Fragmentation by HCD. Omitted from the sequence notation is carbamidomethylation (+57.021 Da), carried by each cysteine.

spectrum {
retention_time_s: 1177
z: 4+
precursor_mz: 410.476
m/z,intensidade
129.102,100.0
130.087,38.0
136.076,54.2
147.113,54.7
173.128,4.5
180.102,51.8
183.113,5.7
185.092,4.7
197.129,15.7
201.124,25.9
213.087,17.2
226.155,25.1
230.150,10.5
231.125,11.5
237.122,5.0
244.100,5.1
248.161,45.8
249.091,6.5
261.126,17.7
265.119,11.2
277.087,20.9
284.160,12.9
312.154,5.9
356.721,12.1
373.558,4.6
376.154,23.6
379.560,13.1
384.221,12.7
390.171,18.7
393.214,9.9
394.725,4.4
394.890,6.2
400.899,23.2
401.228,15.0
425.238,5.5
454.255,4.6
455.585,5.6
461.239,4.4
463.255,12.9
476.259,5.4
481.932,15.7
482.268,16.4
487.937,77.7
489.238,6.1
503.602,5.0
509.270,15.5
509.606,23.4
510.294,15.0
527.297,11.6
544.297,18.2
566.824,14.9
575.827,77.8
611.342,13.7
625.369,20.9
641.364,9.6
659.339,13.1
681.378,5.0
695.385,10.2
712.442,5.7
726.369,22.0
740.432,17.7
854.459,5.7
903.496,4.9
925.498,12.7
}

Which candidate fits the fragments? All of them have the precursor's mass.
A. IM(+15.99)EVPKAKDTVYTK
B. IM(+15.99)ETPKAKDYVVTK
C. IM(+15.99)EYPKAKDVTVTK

Which one? A, IM(+15.99)EVPKAKDTVYTK. b and y ions matched in the spectrum: 17 for A, 6 for B and 6 for C.

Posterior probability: 0.99
What each peak is: 147.113 is y1 | 248.161 is y2 | 510.294 is y4 | 611.342 is y5 | 726.369 is y6 | 854.459 is y7 | 925.498 is y8 | 463.255 is y8++ | 527.297 is y9++ | 575.827 is y10++ | 384.221 is y10+++ | 625.369 is y11++ | 509.270 is y13+++ | 261.126 is b2 | 390.171 is b3 | 489.238 is b4 | 393.214 is b7++ | 129.102 is y1-H2O | 130.087 is y1-NH3 | 230.150 is y2-H2O | 454.255 is y8-H2O++ | 566.824 is y10-H2O++ | 681.378 is y12-NH3++ | 197.129 is b2-CH4SO | 425.238 is b4-CH4SO | 173.128 is internal TV-CO | 183.113 is internal TV-H2O | 201.124 is internal TV | 226.155 is internal PK | 237.122 is internal YT-CO | 249.091 is internal M(+15.99)E-CO | 265.119 is internal YT | 277.087 is internal M(+15.99)E | 376.154 is internal M(+15.99)EV | 641.364 is internal PKAKDT | 136.076 is immonium Y | 509.606 is y13+++ isotope